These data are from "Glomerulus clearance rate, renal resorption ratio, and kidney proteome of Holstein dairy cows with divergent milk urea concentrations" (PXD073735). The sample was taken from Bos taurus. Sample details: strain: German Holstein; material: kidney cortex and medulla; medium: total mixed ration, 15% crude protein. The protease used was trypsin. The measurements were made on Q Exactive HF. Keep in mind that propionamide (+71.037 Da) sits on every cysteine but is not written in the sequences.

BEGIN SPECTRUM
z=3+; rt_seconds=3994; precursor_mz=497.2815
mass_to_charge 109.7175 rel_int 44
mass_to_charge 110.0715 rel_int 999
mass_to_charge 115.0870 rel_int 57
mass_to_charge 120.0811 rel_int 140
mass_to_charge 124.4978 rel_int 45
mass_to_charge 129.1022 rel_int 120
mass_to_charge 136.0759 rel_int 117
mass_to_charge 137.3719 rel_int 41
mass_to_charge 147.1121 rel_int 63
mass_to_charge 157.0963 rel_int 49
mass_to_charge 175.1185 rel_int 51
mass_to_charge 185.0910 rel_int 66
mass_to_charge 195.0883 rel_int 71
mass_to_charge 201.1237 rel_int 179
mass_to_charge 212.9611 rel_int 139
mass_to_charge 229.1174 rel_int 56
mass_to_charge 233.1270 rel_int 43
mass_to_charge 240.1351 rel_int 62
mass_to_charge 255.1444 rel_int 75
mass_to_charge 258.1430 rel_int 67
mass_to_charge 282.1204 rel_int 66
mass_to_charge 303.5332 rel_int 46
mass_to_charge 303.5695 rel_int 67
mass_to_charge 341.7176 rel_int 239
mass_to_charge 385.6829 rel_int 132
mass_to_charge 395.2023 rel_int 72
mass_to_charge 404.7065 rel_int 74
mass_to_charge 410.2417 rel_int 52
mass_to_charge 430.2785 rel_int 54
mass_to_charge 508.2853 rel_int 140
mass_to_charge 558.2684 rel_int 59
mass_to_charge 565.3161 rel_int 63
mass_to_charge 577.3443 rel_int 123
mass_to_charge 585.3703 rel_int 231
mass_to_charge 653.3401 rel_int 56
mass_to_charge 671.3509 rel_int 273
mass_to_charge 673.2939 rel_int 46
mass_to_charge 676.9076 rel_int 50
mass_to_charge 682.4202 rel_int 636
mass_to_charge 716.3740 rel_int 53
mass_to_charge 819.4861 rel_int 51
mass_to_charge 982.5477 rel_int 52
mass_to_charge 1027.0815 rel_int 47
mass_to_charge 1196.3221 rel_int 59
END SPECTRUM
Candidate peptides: {"HGSIIYHPSLLPR": 0.70, "HGSIIYHPSILPR": 0.30}
Fragment annotation under the best match: 175.12 is y1; 585.37 is y5; 682.42 is y6; 341.72 is y6(2+); 819.49 is y7; 410.24 is y7(2+); 982.55 is y8; 195.09 is b2; 282.12 is b3; 395.20 is b4; 508.29 is b5; 671.35 is b6; 404.71 is b7(2+); 255.14 is y2-NH3; 653.34 is b6-H2O; 157.10 is internal PS-CO; 185.09 is internal PS; 201.12 is internal SI; 240.14 is internal GSI-H2O; 258.14 is internal GSI; 110.07 is imm H; 136.08 is imm Y